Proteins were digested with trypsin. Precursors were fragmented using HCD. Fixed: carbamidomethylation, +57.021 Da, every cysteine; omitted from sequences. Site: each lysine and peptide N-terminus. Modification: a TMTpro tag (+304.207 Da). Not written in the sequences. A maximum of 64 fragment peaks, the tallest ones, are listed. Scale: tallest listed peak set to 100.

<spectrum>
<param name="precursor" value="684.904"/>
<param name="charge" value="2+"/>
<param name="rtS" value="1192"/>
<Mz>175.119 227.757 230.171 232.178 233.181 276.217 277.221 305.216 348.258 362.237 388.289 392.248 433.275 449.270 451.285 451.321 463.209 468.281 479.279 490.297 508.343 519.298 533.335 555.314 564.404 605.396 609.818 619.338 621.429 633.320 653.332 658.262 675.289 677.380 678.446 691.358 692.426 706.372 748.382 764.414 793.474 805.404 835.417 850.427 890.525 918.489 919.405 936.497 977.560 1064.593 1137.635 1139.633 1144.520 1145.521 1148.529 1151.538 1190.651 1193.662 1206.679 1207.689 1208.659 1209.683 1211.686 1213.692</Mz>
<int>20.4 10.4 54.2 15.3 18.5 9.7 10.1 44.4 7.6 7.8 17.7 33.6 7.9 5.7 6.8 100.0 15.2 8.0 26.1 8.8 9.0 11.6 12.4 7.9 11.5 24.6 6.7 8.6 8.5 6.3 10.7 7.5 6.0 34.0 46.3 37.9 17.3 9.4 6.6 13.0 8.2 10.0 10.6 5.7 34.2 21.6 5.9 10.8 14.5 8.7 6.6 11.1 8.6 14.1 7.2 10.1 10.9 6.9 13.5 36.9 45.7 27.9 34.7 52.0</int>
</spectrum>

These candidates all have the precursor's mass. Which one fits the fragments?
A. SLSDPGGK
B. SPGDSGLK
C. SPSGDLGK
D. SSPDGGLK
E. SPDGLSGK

D, SSPDGGLK. Matched b and y ions per candidate: 5 for A, 8 for B, 8 for C, 13 for D and 5 for E.

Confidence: 99%
Annotation: 305.216 whole tag; 392.248 b1; 451.285 a2; 451.321 y1; 479.279 b2; 564.404 y2; 621.429 y3; 678.446 y4; 691.358 b4; 748.382 b5; 793.474 y5; 805.404 b6; 890.525 y6; 918.489 b7; 977.560 y7